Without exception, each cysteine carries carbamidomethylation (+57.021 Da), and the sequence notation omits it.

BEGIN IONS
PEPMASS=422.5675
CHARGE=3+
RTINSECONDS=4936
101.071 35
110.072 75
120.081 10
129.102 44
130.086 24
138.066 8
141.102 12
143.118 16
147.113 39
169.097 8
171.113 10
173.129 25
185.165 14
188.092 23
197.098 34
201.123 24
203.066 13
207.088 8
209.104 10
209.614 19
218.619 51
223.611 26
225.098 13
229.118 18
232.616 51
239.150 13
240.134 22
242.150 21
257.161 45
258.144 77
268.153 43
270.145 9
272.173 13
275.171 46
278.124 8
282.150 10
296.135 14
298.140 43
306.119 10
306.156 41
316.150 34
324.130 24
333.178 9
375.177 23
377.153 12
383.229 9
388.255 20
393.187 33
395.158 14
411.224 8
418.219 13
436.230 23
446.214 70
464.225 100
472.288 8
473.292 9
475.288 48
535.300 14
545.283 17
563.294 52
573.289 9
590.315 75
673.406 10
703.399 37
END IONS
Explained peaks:
y1 +K	147.113
y2 +Q	275.171
y3 +L	388.255
y4 +S	475.288
y5 +D	590.315
y6 +L	703.399
b2 +PA	169.097
b3 +H	306.156
b4 +S	393.187
b4^2+	197.098
b5 +A	464.225
b5^2+	232.616
b6 +V	563.294
b6^2+	282.150
y1-H2O	129.102
y1-NH3	130.086
y2-H2O	257.161
y2-NH3	258.144
y5-NH3	573.289
b4-H2O	375.177
b4-H2O^2+	188.092
b5-H2O	446.214
b5-H2O^2+	223.611
b6-H2O	545.283
a2	141.102
a5	436.230
a6	535.300
internal AV-CO	143.118
internal AV	171.113
internal SL-CO	173.129
internal SL	201.123
internal DS	203.066
internal HS-H2O	207.088
internal AH	209.104
internal HS	225.098
internal LD	229.118
internal LQ	242.150
internal AHS-H2O	278.124
internal AHS	296.135
internal LDS-H2O	298.140
internal LDS	316.150
immonium Q	101.071
immonium H	110.072
Interpretation: PAHSAVLDSLQK
Match confidence: secure, 99%
Other possibilities: nothing close
Elemental formula: C55H92N16O18 | Theoretical neutral mass: 1264.6776 Da | Precursor error: +2.5 ppm | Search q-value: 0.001 | Source protein: ATP synthase subunit d, mitochondrial (atp-5, Q17763) | Residues: 64-75 | Organism: Caenorhabditis elegans | Termini: one end was not made by the enzyme

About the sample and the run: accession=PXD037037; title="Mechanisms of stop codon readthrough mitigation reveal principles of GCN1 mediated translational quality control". Species in the dataset: Caenorhabditis elegans and Homo sapiens. The digest was prepared with trypsin. Spectra were recorded on Q Exactive HF using HCD fragmentation.